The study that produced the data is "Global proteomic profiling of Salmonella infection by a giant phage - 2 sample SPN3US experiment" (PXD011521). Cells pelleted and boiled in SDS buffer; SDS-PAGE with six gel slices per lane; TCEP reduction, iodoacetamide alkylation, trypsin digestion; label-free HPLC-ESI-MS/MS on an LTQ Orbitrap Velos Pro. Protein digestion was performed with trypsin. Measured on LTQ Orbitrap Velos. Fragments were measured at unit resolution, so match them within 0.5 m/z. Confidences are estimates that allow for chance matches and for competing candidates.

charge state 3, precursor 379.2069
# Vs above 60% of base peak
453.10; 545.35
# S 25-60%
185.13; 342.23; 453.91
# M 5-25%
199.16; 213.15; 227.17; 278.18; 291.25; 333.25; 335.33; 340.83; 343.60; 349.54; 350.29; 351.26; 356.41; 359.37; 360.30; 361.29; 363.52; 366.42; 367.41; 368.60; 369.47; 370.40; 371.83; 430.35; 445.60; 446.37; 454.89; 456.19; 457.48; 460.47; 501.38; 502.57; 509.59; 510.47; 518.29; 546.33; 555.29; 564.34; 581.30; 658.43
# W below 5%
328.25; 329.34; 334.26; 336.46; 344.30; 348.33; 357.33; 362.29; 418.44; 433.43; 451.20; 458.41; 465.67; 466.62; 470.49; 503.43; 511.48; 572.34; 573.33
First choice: KDPDVQAHIL
Reliability: 95%
Precursor error: -3.9 ppm
Share of listed intensity explained: 24%
Bond coverage: 3 of 9
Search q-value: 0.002
Neutral mass: 1134.599 Da
Assigned peaks:
453.10 → y4
581.30 → y5
291.25 → y5++
456.19 → b4
555.29 → b5
342.23 → b6++
333.25 → b6-H2O++